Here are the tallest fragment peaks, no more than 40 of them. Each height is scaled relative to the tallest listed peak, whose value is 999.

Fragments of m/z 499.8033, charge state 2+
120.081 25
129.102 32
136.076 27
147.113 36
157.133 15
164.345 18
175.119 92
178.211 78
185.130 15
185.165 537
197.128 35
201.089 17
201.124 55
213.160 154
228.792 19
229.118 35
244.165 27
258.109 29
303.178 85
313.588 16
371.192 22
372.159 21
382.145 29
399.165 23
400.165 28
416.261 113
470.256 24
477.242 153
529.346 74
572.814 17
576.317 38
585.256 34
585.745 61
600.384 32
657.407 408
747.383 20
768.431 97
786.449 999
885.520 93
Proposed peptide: LVEGALIAGR
Conf.: 99%
PTMs: none
Share of listed intensity explained: 79%
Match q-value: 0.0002
From protein: NADH dehydrogenase [ubiquinone] flavoprotein 1, mitochondrial (LOC113501038, A0A7E5WCD1)
Stretches of unproven order: A8-G9
Annotated peaks: 157.133 internal AL-CO, 175.119 y1, 185.130 internal AL, 185.165 a2, 201.124 internal VE-CO, 213.160 b2, 229.118 internal VE, 258.109 internal EGA, 303.178 y3, 371.192 internal EGAL, 416.261 y4, 470.256 b5, 529.346 y5, 600.384 y6, 657.407 y7, 768.431 y8-H2O, 786.449 y8, 885.520 y9

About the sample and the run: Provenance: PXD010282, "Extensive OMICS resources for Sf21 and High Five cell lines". The study covers Spodoptera frugiperda and Trichoplusia ni. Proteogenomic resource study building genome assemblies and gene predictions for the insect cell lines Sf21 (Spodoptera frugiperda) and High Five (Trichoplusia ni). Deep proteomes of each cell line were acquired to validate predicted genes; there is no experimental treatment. Proteins were digested with trypsin. Peaks come from MaxQuant's processed lists, in which most multiply charged fragments are given as 1+.